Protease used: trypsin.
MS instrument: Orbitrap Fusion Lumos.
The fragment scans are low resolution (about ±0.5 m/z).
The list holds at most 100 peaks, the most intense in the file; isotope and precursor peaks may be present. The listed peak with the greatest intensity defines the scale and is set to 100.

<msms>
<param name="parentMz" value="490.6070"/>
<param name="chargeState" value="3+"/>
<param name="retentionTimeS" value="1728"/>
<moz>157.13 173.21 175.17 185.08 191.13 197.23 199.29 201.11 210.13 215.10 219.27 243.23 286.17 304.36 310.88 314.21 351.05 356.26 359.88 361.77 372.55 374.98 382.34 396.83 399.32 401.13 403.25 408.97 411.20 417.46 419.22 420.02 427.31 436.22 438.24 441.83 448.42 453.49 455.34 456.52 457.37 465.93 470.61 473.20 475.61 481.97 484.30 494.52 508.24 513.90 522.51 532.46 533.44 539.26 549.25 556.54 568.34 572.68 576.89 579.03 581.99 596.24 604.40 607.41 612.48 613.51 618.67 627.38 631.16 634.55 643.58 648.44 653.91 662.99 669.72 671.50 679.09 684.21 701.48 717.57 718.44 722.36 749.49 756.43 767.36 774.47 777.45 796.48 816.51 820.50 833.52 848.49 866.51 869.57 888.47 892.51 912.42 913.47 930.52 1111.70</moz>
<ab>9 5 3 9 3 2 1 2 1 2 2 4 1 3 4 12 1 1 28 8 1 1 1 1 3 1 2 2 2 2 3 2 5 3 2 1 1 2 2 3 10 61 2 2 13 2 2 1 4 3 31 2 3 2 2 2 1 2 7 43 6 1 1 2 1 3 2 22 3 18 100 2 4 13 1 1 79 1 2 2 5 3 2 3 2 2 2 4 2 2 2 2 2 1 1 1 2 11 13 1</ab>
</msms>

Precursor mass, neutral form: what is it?
The value is 1468.799 Da, the product of (m/z − 1.00728) and 3.

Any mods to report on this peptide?
None.

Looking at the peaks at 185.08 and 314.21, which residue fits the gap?
That is a gap of 129.13, so it matches glutamate (E) (residue mass 129.04).

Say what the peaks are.
y1 = 175.17, y6 = 718.44, y6^2+ = 359.88, y7 = 833.52, y7^2+ = 417.46, y8 = 930.52, y8^2+ = 465.93, y9^2+ = 522.51, y10^2+ = 579.03, y11^2+ = 643.58, y12^2+ = 679.09, b2 = 185.08, b3 = 314.21, b12^2+ = 648.44, y8-NH3 = 913.47, y11-H2O^2+ = 634.55, a4 = 399.32, a2 or y1-H2O = 157.13

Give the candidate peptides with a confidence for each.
{"LAELIPDATTNRR": 0.99}

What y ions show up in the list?
y1, y6, y7, y8, y9, y10, y11 and y12.